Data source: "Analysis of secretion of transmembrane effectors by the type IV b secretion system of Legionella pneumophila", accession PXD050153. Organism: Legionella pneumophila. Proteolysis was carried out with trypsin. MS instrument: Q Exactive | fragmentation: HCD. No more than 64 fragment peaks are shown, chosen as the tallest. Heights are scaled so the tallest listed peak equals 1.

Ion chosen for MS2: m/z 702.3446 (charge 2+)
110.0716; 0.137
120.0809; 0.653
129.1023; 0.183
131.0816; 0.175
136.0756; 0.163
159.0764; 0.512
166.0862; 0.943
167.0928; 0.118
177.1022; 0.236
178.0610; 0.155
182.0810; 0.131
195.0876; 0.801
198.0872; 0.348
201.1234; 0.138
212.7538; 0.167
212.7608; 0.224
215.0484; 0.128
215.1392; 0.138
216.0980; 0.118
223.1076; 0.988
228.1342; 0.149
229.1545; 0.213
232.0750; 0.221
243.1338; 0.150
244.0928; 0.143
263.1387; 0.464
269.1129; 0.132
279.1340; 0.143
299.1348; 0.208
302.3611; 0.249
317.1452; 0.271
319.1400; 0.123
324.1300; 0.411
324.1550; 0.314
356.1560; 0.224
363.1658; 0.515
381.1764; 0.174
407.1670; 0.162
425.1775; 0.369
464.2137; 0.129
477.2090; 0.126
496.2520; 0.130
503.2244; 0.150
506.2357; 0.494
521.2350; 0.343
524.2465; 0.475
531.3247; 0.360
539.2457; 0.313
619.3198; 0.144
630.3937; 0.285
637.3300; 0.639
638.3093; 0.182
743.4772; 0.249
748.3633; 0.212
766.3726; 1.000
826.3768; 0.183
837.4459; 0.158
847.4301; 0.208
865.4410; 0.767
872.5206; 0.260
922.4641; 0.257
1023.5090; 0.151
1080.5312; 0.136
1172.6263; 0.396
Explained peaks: 166.0862 y1, 223.1076 y2, 324.1550 y3, 381.1764 y4, 539.2457 y6, 638.3093 y7, 195.0876 b2, 324.1300 b3, 425.1775 b4, 524.2465 b5, 637.3300 b6, 766.3726 b7, 865.4410 b8, 922.4641 b9, 1023.5090 b10, 1080.5312 b11, 363.1658 y4-H2O, 464.2137 y5-H2O, 521.2350 y6-H2O, 407.1670 b4-H2O, 506.2357 b5-H2O, 619.3198 b6-H2O, 748.3633 b7-H2O, 847.4301 b8-H2O, 167.0928 a2, 496.2520 a5, 837.4459 a8, 131.0816 int. GT-CO, 159.0764 int. GT, 198.0872 int. GTG-H2O, 201.1234 int. TV, 215.1392 int. LE-CO, 216.0980 int. GTG, 243.1338 int. LE, 317.1452 int. GTGT, 110.0716 immonium H, 120.0809 immonium F
Putative peptide: GHETVLEVGTGTGF 0.99
Molecular formula: C61H94N16O22; Bond coverage: 12 of 13; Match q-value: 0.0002; Order taken from the database: G1-H2